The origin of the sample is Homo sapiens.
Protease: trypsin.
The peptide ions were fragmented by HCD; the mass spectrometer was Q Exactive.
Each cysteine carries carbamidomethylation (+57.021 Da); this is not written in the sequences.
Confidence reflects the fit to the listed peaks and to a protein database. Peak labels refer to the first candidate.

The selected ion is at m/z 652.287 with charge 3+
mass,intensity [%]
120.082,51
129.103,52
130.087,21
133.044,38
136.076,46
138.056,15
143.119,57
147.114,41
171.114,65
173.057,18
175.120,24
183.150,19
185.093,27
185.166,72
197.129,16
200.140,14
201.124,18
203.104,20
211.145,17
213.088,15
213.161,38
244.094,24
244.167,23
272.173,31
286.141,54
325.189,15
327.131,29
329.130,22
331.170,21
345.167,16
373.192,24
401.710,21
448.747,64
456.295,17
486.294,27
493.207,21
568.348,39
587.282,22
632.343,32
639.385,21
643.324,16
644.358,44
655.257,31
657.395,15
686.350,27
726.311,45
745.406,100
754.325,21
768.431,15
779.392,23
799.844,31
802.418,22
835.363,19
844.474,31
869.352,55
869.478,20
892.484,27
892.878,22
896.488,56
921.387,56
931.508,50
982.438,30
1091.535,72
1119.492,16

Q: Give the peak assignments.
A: 147.114: y1, 655.257: y5, 754.325: y6, 869.352: y7, 982.438: y8, 1119.492: y9, 726.311: y12 2+, 799.844: y13 2+, 835.363: y14 2+, 892.878: y15 2+, 921.387: y16 2+, 171.114: b2, 286.141: b3, 129.103: y1-H2O, 130.087: y1-NH3, 143.119: a2, 244.094: internal GDA, 120.082: F immonium, 133.044: C(cam) immonium

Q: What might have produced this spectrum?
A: LGDAFSMNHIDVSCCTK
ID confidence: 99%
Competing matches: nothing close

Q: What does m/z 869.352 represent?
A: The peak at m/z 869.352 belongs to y7, i.e. the last 7 residues (DVSCCTK), charge 1+.

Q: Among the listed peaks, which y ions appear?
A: y1, y5, y6, y7, y8, y9, y12, y13, y14, y15 and y16.

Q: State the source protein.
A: Urokinase plasminogen activator surface receptor (PLAUR, Q03405), residues 274 to 290.

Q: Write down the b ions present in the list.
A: b2 and b3.